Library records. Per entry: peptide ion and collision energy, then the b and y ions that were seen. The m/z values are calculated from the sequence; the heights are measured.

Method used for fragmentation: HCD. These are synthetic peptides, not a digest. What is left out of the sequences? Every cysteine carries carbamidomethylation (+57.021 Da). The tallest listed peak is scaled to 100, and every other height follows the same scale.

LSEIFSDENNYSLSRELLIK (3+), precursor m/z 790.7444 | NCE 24
147.113 2 y1
201.123 12 b2
260.197 2 y2
330.166 31 b3
373.281 1 y3
429.774 1 y7 2+
443.250 12 b4
486.316 1 y8 2+
486.365 1 y4
529.832 1 y9 2+
590.318 3 b5
611.364 1 y10 2+
615.408 1 y5
668.385 1 y11 2+
677.350 1 b6
725.407 4 y12 2+
771.509 1 y6
789.928 8 y13 2+
792.377 1 b7
847.441 14 y14 2+
858.541 1 y7
890.957 54 y15 2+
964.492 100 y16 2+
971.625 1 y8
1021.034 28 y17 2+
1056.018 1 b18 2+
1058.657 1 y9
1085.555 17 y18 2+
1129.071 13 y19 2+
1221.720 1 y10

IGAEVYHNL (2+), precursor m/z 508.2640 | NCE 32
132.102 3 y1
171.113 72 b2
242.150 19 b3
246.145 9 y2
323.171 1 y5 2+
371.193 7 b4
383.204 85 y3
385.695 1 b7 2+
442.717 1 b8 2+
470.261 1 b5
546.267 47 y4
645.336 27 y5
770.383 2 b7
774.378 20 y6
845.415 23 y7
884.426 9 b8
902.437 100 y8

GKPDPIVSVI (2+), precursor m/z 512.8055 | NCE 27
132.102 86 y1
186.124 29 b2
231.170 33 y2
248.132 1 b5 2+
304.674 5 b6 2+
318.202 7 y3
354.208 9 b7 2+
397.724 19 b8 2+
398.203 13 b4
417.271 3 y4
447.258 2 b9 2+
495.256 5 b5
608.340 33 b6
627.408 4 y6
707.409 51 b7
794.441 92 b8
839.487 9 y8
893.509 100 b9

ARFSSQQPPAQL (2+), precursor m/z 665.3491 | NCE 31
132.102 1 y1
228.146 1 b2
260.160 6 y2
331.198 1 y3
339.172 3 b6 2+
375.214 1 b3
403.201 6 b7 2+
428.250 7 y4
451.728 7 b8 2+
462.246 2 b4
500.254 4 b9 2+
525.303 66 y5
535.773 3 b10 2+
549.278 3 b5
599.802 3 b11 2+
677.337 14 b6
805.395 100 b7
902.448 5 b8
1070.538 18 b10
1198.596 2 b11